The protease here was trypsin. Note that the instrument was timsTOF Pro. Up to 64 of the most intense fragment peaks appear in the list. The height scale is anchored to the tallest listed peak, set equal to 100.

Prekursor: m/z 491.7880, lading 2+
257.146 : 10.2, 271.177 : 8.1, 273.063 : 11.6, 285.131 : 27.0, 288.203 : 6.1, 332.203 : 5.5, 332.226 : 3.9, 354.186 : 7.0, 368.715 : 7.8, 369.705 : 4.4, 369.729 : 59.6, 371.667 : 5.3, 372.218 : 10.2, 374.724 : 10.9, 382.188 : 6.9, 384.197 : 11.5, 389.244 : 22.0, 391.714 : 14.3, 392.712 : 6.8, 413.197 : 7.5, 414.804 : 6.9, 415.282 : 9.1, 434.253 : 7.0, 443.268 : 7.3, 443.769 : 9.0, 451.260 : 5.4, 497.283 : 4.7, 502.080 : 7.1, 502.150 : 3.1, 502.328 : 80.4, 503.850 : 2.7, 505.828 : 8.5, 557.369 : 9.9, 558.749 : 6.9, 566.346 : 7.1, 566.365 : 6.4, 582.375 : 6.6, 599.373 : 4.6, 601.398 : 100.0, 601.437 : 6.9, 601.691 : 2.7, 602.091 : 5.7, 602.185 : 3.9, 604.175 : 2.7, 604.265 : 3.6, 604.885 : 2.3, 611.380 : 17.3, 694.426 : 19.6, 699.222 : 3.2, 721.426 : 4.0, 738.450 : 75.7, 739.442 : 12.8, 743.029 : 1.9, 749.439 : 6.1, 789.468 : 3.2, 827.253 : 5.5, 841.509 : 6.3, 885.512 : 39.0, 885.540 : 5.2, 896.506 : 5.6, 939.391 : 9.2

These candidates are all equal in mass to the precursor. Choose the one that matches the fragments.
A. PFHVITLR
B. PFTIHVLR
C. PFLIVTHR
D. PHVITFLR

Answer A: PFHVITLR. Matched b and y ions: 9 for A, 5 for B, 4 for C and 3 for D.

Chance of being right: 99%
Peak identities: y2 = 288.203, y3 = 389.244, y4 = 502.328, y5 = 601.398, y6 = 738.450, y6++ = 369.729, y7 = 885.540, y7++ = 443.268, b3 = 382.188, y2-NH3 = 271.177, y3-NH3 = 372.218, y6-NH3 = 721.426, y7-H2O++ = 434.253, a3 = 354.186, int FH = 285.131, int FHV = 384.197, int HVIT = 451.260, int FHVI = 497.283